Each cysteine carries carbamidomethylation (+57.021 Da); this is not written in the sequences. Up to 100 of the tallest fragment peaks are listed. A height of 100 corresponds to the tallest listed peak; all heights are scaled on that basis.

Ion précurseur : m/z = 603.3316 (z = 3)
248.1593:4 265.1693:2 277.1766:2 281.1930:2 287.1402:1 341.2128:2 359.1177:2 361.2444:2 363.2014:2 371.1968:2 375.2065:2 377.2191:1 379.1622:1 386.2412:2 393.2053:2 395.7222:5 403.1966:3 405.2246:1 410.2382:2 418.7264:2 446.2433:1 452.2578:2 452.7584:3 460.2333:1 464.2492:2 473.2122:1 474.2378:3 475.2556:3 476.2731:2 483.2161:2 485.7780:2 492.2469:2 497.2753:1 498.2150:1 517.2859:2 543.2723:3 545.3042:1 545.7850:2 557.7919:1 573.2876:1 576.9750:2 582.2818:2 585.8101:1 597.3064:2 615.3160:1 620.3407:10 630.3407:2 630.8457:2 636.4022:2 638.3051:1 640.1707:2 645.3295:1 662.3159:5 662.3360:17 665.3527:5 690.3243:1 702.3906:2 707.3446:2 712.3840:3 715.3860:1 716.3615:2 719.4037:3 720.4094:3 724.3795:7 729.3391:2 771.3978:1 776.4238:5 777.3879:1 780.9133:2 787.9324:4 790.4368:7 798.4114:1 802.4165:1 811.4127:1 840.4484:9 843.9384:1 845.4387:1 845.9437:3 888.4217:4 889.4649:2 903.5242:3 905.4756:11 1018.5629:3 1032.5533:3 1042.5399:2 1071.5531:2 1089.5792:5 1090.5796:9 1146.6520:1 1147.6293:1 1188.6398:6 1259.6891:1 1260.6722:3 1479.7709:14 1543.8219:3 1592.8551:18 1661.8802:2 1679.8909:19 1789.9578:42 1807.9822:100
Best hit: KSLGYAVGEIKGEDLTK
Match probability: 50%
Runners-up: KSLGYAVGELKGEDLTK - 50%
Neutral mass: 1806.973 Da
Interpreted peaks, assuming the first: 1807.9822: precursor, 1679.8909: y16, 1592.8551: y15, 662.3360: y6, 1479.7709: y14, 905.4756: b9, 620.3407: b6, 840.4484: y16^2+, 724.3795: b14^2+, 790.4368: y7, 1188.6398: y11, 1089.5792: y10, 776.4238: b8, 395.7222: y7^2+, 787.9324: y15-18^2+, 248.1593: y2, 903.5242: y8, 1032.5533: y9, 1018.5629: b10, 719.4037: b7, 1543.8219: b15-17, 1661.8802: b16, 361.2444: y3, 702.3906: b7-17, 386.2412: b4, 452.2578: y8^2+, 1071.5531: y10-18, 476.2731: y4, 630.8457: y12^2+ 13C, 630.3407: y12^2+, 780.9133: b15^2+, 1259.6891: y12, 1146.6520: b11

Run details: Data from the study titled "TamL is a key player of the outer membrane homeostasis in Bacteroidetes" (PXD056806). Species sampled: Flavobacterium johnsoniae. The sample: medium: CYE medium. The digestion used trypsin. The instrument was timsTOF Pro.